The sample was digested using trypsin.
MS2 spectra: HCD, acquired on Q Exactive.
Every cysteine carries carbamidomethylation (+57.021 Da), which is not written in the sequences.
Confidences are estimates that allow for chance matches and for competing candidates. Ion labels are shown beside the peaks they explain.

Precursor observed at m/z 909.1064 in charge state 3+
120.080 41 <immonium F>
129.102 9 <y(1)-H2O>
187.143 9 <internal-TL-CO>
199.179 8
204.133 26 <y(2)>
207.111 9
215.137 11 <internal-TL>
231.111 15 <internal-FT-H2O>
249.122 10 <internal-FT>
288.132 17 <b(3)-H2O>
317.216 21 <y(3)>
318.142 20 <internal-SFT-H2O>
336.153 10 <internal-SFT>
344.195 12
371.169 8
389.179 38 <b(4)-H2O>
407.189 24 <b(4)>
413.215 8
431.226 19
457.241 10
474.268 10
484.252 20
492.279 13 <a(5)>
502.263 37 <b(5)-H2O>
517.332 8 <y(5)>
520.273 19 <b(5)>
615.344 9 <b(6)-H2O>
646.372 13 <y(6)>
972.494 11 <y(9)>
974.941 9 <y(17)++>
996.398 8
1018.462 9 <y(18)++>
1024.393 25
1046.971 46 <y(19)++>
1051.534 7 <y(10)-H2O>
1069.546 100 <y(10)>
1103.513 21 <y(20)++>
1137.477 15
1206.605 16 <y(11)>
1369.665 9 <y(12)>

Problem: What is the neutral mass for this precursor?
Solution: 2724.297 Da, obtained as 3 × (m/z − 1.00728).

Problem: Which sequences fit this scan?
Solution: ASFTLIGSSSFEEYHPPNDESLLGK [99%]

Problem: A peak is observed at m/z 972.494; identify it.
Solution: At m/z 972.494: y(9), corresponding to the last 9 residues (PNDESLLGK), charge 1+.